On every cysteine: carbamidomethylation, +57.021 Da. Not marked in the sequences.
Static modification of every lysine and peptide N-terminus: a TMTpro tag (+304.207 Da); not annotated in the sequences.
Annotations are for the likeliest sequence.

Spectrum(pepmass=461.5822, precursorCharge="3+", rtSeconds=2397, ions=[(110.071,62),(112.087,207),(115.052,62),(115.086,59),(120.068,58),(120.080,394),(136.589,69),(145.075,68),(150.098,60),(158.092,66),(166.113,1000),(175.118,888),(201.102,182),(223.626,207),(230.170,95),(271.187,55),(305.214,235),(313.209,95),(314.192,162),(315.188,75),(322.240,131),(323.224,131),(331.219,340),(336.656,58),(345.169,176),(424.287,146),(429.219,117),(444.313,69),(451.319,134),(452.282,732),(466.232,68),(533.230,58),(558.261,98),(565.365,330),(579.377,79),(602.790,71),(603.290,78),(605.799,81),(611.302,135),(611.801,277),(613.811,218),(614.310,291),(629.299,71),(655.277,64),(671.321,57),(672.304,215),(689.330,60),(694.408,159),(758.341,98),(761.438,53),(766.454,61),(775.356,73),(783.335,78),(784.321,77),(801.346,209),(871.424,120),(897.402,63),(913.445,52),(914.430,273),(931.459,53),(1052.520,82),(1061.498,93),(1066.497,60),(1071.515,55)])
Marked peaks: 112.09 immonium R-NH3 | 120.08 immonium F | 158.09 y1-NH3+ | 166.11 y2++ | 175.12 y1+ | 223.63 y3++ | 305.21 whole tag | 313.21 y2-H2O+ | 314.19 y2-NH3+ | 331.22 y2+ | 336.66 y5-NH3++ | 345.17 y5++ | 424.29 a1+ | 429.22 y3-NH3+ | 452.28 b1+ | 466.23 y7++ | 558.26 y4-NH3+ | 565.37 b2+ | 671.32 y5-H2O+ | 672.30 y5-NH3+ | 689.33 y5+ | 694.41 b3+ | 801.35 y6-NH3+ | 913.45 y7-H2O+ | 914.43 y7-NH3+ | 931.46 y7+ | 1052.52 b6+
Candidates:
1) FLENEDRR: confident, 99%
Formula: C53[13C]7H96N16[15N]2O19; Calculated mass: 1381.7275 Da; Bonds covered: 6 of 7; Species: Homo sapiens

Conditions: The biological source of the sample is Homo sapiens. Enzymatic digestion was performed using trypsin. The measurements used Orbitrap Exploris 480 as the mass spectrometer and HCD for fragmentation.